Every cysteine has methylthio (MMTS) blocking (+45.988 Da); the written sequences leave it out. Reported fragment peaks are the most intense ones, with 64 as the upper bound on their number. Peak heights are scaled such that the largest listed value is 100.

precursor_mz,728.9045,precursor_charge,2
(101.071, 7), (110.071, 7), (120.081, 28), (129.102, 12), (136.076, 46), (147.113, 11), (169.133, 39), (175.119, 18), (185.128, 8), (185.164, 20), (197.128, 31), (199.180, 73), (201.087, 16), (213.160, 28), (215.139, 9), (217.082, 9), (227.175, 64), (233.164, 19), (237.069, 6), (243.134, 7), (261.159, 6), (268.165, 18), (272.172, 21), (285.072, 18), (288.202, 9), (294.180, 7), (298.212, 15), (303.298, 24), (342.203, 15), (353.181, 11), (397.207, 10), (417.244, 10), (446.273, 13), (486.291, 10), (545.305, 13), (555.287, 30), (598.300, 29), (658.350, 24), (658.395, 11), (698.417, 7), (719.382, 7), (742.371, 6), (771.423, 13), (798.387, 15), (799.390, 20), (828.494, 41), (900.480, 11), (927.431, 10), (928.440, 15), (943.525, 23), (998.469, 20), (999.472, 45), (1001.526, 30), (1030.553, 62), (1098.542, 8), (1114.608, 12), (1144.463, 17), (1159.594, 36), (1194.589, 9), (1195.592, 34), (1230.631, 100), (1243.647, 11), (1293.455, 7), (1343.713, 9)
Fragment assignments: 175.119 (y1), 288.202 (y2), 417.244 (y3), 545.305 (y4), 828.494 (y7), 943.525 (y8), 1030.553 (y9), 1159.594 (y10), 1230.631 (y11), 1343.713 (y12), 227.175 (b2), 298.212 (b3), 199.180 (a2), 101.071 (Imm-Q)
Interpretation: ILAESDGLLQELR - very strong, 99%
Modifications: none
Chemical formula: C63H109N17O22
Calculated mass: 1455.7933 Da
Protein: Kinesin-like protein KIF11 (Kif11, Q6P9P6)
Observed mass: 1455.794 Da

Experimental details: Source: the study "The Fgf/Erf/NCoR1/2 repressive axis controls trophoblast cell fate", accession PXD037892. Source species: Mus musculus. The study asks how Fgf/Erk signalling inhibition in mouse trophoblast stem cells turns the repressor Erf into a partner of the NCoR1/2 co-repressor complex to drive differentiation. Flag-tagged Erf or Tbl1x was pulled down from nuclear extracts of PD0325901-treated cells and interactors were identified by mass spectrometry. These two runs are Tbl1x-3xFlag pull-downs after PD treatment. Experimental condition: strain: TSGFP trophoblast stem cell line; material: trophoblast stem cells; genotype: Tbl1x-3xFlag overexpression; treatment: PD0325901; dose: 3 µM; extract: anti-FLAG co-immunoprecipitation of nuclear extract, on-bead digest; method: Q Exactive HF. Digestion: trypsin. Dissociation method: HCD.